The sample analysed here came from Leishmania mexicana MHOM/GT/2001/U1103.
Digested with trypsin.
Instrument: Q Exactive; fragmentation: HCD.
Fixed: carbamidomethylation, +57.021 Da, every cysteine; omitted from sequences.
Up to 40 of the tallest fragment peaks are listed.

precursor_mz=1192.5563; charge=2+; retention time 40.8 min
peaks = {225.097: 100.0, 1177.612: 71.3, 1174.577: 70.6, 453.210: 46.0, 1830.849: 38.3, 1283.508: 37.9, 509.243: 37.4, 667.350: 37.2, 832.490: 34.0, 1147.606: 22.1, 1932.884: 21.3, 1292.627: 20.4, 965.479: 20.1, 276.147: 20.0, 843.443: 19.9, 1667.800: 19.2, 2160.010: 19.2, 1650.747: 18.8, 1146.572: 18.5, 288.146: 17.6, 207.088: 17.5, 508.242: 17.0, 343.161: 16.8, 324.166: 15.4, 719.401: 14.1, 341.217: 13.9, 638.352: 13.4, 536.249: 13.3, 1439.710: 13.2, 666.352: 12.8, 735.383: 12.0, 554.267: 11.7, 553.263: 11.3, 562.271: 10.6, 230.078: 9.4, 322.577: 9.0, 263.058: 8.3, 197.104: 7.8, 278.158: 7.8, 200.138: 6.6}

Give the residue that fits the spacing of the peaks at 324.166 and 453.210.
Observed difference: 129.044. Matching residue: glutamate (E). Residue mass: 129.043.

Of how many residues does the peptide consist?
Its length is 20 residues.

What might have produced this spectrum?
1) HSVETYNNFDSEELSSRLEK [0.99]

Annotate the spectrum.
y6 = 719.40; y7 = 832.49; y10 = 1177.61; y11 = 1292.63; y12 = 1439.71; y14 = 1667.80; y15 = 1830.85; y18 = 2160.01; b2 = 225.10; b3 = 324.17; b4 = 453.21; b5 = 554.27; y14-NH3 = 1650.75; b2-H2O = 207.09; b5-H2O = 536.25; a2 = 197.10